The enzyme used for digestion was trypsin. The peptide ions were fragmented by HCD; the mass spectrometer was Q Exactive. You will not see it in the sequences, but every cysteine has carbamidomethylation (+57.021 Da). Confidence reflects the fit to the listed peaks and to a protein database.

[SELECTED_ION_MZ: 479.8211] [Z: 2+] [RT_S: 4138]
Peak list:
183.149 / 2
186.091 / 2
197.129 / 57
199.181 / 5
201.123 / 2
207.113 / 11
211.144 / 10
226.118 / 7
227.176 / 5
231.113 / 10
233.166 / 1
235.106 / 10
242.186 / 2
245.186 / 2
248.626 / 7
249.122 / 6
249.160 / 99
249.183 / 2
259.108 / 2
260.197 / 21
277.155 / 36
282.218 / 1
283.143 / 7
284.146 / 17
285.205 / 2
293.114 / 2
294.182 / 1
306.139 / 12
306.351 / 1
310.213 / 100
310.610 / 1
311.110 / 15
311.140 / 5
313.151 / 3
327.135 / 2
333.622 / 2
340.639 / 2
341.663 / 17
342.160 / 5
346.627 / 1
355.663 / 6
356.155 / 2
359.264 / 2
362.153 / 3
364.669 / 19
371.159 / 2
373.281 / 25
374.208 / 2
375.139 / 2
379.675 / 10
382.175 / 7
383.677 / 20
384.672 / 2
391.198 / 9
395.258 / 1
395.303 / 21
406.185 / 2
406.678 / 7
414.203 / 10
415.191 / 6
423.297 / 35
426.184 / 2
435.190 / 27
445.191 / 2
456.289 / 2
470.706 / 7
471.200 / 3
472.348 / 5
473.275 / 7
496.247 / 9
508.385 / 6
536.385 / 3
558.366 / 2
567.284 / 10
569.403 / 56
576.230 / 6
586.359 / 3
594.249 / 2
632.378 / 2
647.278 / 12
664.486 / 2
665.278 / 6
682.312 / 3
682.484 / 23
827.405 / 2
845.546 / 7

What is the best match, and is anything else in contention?
IYIPVLIK
Match confidence: 99%

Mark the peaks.
- int. IPV, 310.21
- a2, 249.16
- y5, 569.40
- b2, 277.16
- int. IPVL, 423.30
- y3, 373.28
- y6, 682.48
- y2, 260.20
- y7, 845.55
- int. YIPV, 473.28
- y4, 472.35
- b5, 586.36
- y2-H2O, 242.19
- int. YIP, 374.21
- a5, 558.37
- y5++, 285.21

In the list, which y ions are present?
y2, y3, y4, y5, y6 and y7.

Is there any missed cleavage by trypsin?
No site was missed.